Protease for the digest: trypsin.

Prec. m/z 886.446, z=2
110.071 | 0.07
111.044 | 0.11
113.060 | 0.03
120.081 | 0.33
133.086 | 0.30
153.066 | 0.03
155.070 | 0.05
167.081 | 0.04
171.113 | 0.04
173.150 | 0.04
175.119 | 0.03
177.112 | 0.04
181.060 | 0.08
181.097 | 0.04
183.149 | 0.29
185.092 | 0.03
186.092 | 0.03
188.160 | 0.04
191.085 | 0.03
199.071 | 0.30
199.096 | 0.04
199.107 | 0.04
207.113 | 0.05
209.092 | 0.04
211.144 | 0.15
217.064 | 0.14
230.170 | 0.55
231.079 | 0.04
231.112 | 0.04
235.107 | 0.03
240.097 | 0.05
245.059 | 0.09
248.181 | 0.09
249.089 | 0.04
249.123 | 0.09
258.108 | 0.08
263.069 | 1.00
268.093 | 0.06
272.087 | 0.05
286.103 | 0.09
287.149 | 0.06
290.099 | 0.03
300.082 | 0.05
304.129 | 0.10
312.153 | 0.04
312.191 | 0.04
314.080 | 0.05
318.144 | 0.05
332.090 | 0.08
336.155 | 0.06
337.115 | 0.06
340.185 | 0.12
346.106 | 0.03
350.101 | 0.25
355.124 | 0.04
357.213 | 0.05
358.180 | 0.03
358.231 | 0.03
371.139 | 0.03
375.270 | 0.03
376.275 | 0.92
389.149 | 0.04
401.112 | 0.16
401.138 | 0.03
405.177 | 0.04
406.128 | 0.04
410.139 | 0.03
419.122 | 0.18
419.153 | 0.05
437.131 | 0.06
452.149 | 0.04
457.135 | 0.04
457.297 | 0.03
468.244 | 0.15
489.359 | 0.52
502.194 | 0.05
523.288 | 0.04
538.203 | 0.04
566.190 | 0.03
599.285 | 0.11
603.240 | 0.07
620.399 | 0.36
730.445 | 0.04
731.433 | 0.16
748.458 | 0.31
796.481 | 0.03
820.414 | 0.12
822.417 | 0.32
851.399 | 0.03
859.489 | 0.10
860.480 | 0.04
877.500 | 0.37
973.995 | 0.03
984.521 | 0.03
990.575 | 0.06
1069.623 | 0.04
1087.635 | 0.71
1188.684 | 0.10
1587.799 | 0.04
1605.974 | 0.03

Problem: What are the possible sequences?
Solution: M(+15.99)DSSFTPIEQMLK(+229.16)
Certainty: 0.99

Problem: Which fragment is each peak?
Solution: 120.081 immonium F | 171.113 int(TP-CO) | 181.097 int(TP-H2O) | 183.149 int(PI-CO) | 199.071 b2-CH4SO | 199.107 int(TP) | 207.113 int(SF-CO) | 211.144 int(PI) | 230.170 intact tag | 231.112 int(FT-H2O) | 235.107 int(SF) | 240.097 int(EQ-H2O) | 245.059 b2-H2O | 249.123 int(FT) | 258.108 int(EQ) | 263.069 b2 | 272.087 int(DSS-H2O) | 286.103 b3-CH4SO | 290.099 int(DSS) | 312.191 int(TPI) | 318.144 int(SFT-H2O) | 332.090 b3-H2O | 336.155 int(SFT) | 340.185 int(PIE) | 350.101 b3 | 371.139 int(EQM-H2O) | 376.275 y1 | 389.149 int(EQM) | 419.122 b4-H2O | 437.131 b4 | 468.244 int(PIEQ) | 489.359 y2 | 566.190 b5-H2O | 599.285 int(PIEQM) | 620.399 y3 | 730.445 y4-H2O | 731.433 y4-NH3 | 748.458 y4 | 859.489 y5-H2O | 860.480 y5-NH3 | 877.500 y5 | 990.575 y6 | 1069.623 y7-H2O | 1087.635 y7 | 1188.684 y8

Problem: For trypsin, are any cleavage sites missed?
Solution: Missed cleavages: none.

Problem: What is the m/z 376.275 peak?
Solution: Identity of m/z 376.275: y1 - the last residue (K), charge 1+.

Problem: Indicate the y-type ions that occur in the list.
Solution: y1, y2, y3, y4, y5, y6, y7 and y8.